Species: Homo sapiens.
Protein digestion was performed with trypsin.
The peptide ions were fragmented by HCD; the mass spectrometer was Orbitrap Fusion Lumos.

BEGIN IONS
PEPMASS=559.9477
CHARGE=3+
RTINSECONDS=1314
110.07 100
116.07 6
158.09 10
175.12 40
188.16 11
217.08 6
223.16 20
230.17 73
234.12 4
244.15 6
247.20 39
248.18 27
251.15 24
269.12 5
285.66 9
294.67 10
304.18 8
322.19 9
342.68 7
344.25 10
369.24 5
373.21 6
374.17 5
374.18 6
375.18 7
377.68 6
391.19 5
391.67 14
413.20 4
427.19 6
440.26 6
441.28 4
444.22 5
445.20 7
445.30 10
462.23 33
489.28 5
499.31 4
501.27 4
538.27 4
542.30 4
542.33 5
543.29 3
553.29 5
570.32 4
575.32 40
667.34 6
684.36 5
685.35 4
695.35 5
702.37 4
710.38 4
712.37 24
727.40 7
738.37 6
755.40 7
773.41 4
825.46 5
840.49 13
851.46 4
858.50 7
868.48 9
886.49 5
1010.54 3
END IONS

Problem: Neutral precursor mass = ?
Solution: Take the m/z, subtract 1.00728, multiply what remains by 3, and you get 1676.821 Da.

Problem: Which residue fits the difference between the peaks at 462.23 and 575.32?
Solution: Measured gap 113.09 versus residue mass 113.08: a match to leucine or isoleucine (L/I).

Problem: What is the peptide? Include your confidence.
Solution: (tmt)-RS(ph)DNALHLASER
Confidence: 99%

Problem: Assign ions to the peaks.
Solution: immonium H (110.07), y1-NH3 (158.09), y1 (175.12), internal SE (217.08), internal LH-CO (223.16), cleaved tag (230.17), internal LH (251.15), b3-H3PO4^2 (285.66), internal ALH (322.19), b4-H3PO4^2 (342.68), y3-NH3 (374.17), y3 (391.19), b4^2 (391.67), b5^2 (427.19), y4-H2O (444.22), y4-NH3 (445.20), y4 (462.23), b3-H3PO4 (570.32), y5 (575.32), b4-H3PO4 (684.36), y6-NH3 (695.35), y6 (712.37), b5-H3PO4 (755.40), y7 (825.46), b6-H3PO4 (868.48), y9 (1010.54)

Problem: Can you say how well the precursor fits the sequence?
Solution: The computed m/z is 559.9472; the error is therefore +0.9 ppm.

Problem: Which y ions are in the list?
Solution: y1, y3, y4, y5, y6, y7 and y9.

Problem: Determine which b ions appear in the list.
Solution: b4 and b5.